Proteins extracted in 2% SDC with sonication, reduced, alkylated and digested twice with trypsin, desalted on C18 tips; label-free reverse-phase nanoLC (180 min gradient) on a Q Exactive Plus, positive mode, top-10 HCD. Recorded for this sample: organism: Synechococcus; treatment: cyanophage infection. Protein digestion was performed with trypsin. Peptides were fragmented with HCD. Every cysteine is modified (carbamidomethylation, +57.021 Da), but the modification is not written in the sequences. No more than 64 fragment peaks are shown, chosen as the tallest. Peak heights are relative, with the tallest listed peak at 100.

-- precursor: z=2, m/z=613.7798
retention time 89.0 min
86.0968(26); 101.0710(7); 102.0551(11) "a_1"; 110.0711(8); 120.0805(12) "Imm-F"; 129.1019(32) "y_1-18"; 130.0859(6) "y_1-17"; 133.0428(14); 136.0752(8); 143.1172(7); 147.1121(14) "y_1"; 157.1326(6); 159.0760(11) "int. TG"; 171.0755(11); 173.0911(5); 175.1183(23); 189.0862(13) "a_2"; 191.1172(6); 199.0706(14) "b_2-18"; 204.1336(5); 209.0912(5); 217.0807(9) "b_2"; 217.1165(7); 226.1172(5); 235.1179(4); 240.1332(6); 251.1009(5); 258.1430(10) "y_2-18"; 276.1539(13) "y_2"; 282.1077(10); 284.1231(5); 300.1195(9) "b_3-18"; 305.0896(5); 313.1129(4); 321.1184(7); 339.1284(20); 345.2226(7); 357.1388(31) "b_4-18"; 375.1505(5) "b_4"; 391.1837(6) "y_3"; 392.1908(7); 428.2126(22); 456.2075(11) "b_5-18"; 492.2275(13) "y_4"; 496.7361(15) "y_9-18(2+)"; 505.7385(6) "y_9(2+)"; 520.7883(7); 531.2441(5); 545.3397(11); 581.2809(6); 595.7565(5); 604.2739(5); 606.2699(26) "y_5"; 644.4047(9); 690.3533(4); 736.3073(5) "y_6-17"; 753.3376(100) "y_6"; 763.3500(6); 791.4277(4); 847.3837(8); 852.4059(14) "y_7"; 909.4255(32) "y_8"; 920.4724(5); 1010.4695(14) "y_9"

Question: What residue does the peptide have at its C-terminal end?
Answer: Lysine [K].

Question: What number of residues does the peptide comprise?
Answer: Peptide length = 11 residues.

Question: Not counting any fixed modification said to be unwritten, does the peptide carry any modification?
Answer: No, none to report.

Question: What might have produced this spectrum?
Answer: ESTGVFNTDEK
Chance of being right: 0.99
Alternatives: n/a

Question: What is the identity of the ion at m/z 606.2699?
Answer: m/z 606.2699: y_5, the last 5 residues (NTDEK), charge 1+.

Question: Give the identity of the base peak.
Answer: For m/z 753.3376, the assignment is y_6: the last 6 residues (FNTDEK), charge 1+.